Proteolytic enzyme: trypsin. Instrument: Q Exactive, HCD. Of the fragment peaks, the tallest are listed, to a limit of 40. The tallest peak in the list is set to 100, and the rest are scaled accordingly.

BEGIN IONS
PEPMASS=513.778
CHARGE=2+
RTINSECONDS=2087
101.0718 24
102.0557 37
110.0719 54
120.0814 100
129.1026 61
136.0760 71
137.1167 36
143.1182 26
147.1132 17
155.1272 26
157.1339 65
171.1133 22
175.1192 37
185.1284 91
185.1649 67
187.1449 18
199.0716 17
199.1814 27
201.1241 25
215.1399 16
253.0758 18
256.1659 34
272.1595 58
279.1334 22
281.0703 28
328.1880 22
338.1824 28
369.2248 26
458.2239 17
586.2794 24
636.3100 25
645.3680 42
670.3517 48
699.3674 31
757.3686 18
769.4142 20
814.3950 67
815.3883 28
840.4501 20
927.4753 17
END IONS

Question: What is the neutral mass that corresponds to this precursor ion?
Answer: 1025.541 Da, which is the difference m/z − 1.00728 multiplied by 2.

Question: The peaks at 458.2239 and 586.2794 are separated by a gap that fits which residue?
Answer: The residue mass of glutamine (Q) is 128.0586, which matches the gap of 128.0555.

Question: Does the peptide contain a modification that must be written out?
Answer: The answer is yes: a heavy SILAC label on R9.

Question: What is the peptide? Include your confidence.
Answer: VLDLQADSR[Label:13C(6)15N(4)]
P(correct): 99%
Could also be: nothing close

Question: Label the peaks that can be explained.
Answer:
y1 +R[Label:13C(6)15N(4)]	185.13
y2 +S	272.16
y4 +AD	458.22
y5 +Q	586.28
y6 +L	699.37
y7 +D	814.40
y8 +L	927.48
b3 +VLD	328.19
a2	185.16
Q immonium	101.07